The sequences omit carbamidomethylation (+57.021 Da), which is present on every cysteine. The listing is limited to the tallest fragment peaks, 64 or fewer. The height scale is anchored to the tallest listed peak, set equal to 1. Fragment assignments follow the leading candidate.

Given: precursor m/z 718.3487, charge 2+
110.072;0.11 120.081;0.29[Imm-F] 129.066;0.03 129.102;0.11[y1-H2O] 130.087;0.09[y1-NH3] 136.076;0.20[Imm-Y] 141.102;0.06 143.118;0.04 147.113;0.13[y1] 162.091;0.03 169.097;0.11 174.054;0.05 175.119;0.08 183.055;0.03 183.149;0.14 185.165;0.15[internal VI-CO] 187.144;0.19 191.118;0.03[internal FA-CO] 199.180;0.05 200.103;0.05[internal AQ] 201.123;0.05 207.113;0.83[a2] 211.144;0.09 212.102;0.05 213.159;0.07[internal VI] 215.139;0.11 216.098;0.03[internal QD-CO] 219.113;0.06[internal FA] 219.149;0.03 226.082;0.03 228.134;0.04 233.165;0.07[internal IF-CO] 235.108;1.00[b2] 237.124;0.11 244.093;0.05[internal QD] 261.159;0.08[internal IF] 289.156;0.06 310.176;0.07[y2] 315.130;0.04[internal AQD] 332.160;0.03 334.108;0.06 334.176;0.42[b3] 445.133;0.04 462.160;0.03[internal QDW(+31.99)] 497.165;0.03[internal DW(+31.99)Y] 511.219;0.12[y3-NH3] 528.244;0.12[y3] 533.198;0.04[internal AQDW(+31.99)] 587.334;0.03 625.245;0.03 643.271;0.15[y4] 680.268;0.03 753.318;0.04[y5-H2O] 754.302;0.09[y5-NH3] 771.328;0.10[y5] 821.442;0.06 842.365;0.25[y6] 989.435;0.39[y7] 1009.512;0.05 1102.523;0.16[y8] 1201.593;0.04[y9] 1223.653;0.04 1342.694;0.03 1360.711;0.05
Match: SFVIFAQDW(+31.99)YK
Certainty: strong
PTMs: dioxidation on W9
Molecular formula: C70H94N14O19
Monoisotopic mass: 1434.6820 Da
Precursor error: +0.6 ppm
Cleavages seen: 9 of 10
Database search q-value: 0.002
Precursor neutral mass: 1434.683 Da
Order not fixed by the main ion series: S1-F2

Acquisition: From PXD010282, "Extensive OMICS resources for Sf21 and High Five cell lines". Species listed for the study: Spodoptera frugiperda and Trichoplusia ni. Recorded for this sample: strain: Sf21; material: cells; extract: tryptic peptides, high pH reversed-phase prefractionated; method: MaxQuant Andromeda peak list, HCD FTMS. Protease: trypsin. Processing: isotope clusters collapsed and converted to charge 1; other peaks left as measured.